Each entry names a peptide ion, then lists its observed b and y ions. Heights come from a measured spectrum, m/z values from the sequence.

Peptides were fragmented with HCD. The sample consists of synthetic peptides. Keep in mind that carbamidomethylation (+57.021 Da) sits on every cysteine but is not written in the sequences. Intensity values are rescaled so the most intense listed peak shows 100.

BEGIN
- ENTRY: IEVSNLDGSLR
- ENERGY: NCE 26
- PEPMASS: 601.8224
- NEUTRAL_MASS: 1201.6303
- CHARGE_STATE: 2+
# m/e	rel_int	label
175.12	3	y1
243.13	100	b2
288.20	2	y2
342.20	14	b3
375.24	2	y3
387.71	1	y7++
429.23	4	b4
431.22	2	y8++
432.26	18	y4
480.76	12	y9++
543.28	4	b5
545.28	2	y10++
547.28	35	y5
656.36	3	b6
660.37	16	y6
774.41	23	y7
861.44	69	y8
960.51	81	y9
1089.55	13	y10
END

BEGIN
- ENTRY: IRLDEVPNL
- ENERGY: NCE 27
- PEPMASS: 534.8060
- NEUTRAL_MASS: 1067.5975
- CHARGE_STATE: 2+
# m/e	rel_int	label
132.10	4	y1
246.14	6	y2
343.20	53	y3
412.24	2	b7++
442.27	1	y4
498.30	4	b4
627.35	31	b5
726.41	100	b6
937.51	11	b8
END

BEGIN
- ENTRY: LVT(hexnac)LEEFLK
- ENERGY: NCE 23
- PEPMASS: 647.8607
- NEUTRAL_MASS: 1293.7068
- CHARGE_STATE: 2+
# m/e	rel_int	label
147.11	7	y1
213.16	100	b2
260.20	1	y2
407.27	6	y3
517.29	2	b3
536.31	11	y4
665.35	24	y5
778.43	32	y6
1082.56	14	y7
END

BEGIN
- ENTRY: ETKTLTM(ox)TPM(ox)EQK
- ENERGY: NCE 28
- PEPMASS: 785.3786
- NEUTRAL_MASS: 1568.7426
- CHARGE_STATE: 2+
# m/e	rel_int	label
147.11	14	y1
275.17	29	y2
359.19	14	b3
460.24	43	b4
573.32	29	b5
648.30	71	y5
670.33	86	y11++
720.86	57	y12++
749.35	43	y6
896.39	29	y7
997.43	100	y8
1110.52	57	y9
1211.56	71	y10
END

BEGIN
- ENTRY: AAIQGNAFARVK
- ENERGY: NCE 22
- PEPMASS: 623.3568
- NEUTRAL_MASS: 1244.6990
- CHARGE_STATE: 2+
# m/e	rel_int	label
143.08	6	b2
147.11	11	y1
246.18	9	y2
256.17	24	b3
384.22	19	b4
402.28	12	y3
431.75	4	y8++
441.25	6	b5
473.32	11	y4
495.78	65	y9++
500.77	23	b10++
550.30	10	b11++
552.32	100	y10++
555.29	4	b6
587.84	17	y11++
620.39	22	y5
626.33	8	b7
691.42	17	y6
773.39	3	b8
805.47	16	y7
862.49	79	y8
990.55	39	y9
1000.53	6	b10
1099.60	15	b11
END

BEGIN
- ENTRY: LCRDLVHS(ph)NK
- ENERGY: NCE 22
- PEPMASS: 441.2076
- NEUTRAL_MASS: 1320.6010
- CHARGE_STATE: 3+
# m/e	rel_int	label
147.11	19	y1
261.16	58	y2
273.13	18	b4++
283.11	100	y4++
329.67	22	b5++
332.64	15	y5++
379.20	26	b6++
389.19	65	y6++
447.73	34	b7++
524.75	18	y8++
531.23	37	b8++
545.25	86	b4
565.21	82	y4
604.77	55	y9++
658.33	88	b5
664.28	20	y5
757.40	72	b6
END

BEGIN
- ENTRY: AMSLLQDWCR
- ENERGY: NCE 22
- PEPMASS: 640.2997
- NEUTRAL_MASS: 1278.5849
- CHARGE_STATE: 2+
# m/e	rel_int	label
175.12	13	y1
203.08	36	b2
290.12	31	b3
335.15	15	y2
382.66	1	y5++
403.20	23	b4
439.20	12	y6++
495.74	6	y7++
516.29	19	b5
521.23	21	y3
539.26	34	y8++
604.78	7	y9++
636.26	53	y4
644.34	8	b6
759.37	5	b7
764.31	100	y5
877.40	73	y6
945.45	2	b8
990.48	20	y7
1077.51	60	y8
1105.48	2	b9
END

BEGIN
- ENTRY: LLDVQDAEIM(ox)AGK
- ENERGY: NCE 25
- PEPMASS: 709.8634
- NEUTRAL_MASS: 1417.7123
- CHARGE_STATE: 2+
# m/e	rel_int	label
147.11	2	y1
204.13	10	y2
227.18	53	b2
275.17	14	y3
342.20	100	b3
422.21	23	y4
441.27	27	b4
489.73	11	y9++
535.29	17	y5
539.27	7	y10++
569.33	12	b5
596.78	6	y11++
653.32	10	y12++
664.33	16	y6
684.36	7	b6
735.37	24	y7
755.39	3	b7
850.40	59	y8
884.44	4	b8
978.46	62	y9
997.52	2	b9
1077.52	19	y10
1144.56	2	b10
1192.55	58	y11
1215.59	1	b11
1305.64	2	y12
END